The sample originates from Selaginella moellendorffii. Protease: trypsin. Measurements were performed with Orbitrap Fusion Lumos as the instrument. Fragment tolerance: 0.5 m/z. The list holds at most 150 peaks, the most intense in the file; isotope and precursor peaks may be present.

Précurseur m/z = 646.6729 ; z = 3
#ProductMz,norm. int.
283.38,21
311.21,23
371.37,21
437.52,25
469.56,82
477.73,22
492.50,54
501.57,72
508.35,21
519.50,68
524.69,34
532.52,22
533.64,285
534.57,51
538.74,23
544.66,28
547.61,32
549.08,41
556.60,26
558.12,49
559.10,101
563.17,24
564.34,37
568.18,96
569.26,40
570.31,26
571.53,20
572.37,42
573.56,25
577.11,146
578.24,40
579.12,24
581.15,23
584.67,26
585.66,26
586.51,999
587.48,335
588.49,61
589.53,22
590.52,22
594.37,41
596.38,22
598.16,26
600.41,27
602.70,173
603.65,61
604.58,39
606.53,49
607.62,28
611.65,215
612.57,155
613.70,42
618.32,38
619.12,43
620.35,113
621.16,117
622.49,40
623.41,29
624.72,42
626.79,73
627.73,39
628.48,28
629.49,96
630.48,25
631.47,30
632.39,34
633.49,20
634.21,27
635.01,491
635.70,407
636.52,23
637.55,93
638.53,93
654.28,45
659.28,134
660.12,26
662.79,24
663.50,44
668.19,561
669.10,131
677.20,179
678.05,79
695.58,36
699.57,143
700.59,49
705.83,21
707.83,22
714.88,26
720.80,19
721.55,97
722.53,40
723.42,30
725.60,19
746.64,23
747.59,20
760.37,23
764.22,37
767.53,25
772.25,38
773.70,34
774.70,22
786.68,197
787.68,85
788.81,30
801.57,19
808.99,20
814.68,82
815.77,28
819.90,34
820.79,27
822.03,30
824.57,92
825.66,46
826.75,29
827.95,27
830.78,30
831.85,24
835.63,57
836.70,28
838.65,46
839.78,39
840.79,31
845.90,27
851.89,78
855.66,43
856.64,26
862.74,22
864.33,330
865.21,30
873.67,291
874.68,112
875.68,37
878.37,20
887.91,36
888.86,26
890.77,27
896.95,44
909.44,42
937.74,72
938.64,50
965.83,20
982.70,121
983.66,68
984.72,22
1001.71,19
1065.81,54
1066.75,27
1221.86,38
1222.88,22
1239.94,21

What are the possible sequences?
VMDHLVELQSSIPDLNK [confident, 99%]

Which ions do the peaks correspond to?
586.51 = y5+; 699.57 = y6+; 786.68 = y7+; 873.67 = y8+; 1001.71 = y9+; 596.38 = b5+; 695.58 = b6+; 824.57 = b7+; 469.56 = b8++; 533.64 = b9++; 577.11 = b10++; 620.35 = b11++; 677.20 = b12++; 568.18 = b10-H2O++; 611.65 = b11-H2O++; 668.19 = b12-H2O++; 587.48 = y5+ M+1; 700.59 = y6+ M+1; 787.68 = y7+ M+1; 825.66 = b7+ M+1; 874.68 = y8+ M+1

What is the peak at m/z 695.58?
Assignment for m/z 695.58: b6+, i.e. the first 6 residues (VMDHLV), charge 1+.

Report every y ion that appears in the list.
y5, y6, y7, y8 and y9.